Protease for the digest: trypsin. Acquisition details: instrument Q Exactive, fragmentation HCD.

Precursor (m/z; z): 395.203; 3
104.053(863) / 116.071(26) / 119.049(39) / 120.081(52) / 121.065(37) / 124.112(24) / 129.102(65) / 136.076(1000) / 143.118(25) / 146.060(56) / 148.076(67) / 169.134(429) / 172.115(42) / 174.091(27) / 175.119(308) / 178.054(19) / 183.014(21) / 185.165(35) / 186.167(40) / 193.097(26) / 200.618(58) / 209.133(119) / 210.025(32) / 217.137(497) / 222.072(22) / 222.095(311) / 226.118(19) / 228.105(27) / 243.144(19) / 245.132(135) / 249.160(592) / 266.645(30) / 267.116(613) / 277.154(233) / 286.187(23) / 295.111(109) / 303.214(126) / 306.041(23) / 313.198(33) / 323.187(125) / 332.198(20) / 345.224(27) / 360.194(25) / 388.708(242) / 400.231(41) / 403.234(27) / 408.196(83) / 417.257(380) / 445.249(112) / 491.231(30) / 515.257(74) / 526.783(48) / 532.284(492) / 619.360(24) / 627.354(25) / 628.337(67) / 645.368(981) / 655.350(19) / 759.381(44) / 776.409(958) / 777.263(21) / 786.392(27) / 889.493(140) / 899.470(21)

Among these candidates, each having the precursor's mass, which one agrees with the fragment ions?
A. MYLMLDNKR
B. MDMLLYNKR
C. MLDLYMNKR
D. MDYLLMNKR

It is A, MYLMLDNKR.

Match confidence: 0.99
Fragment assignments: 175.119 (y1), 303.214 (y2), 417.257 (y3), 209.133 (y3++), 532.284 (y4), 266.645 (y4++), 645.368 (y5), 323.187 (y5++), 776.409 (y6), 388.708 (y6++), 889.493 (y7), 445.249 (y7++), 526.783 (y8++), 295.111 (b2), 408.196 (b3), 286.187 (y2-NH3), 400.231 (y3-NH3), 200.618 (y3-NH3++), 515.257 (y4-NH3), 627.354 (y5-H2O), 628.337 (y5-NH3), 759.381 (y6-NH3), 267.116 (a2), 217.137 (int(LM-CO)), 243.144 (int(NK)), 245.132 (int(LM)), 249.160 (int(YL-CO)), 277.154 (int(YL)), 104.053 (imm. M), 136.076 (imm. Y)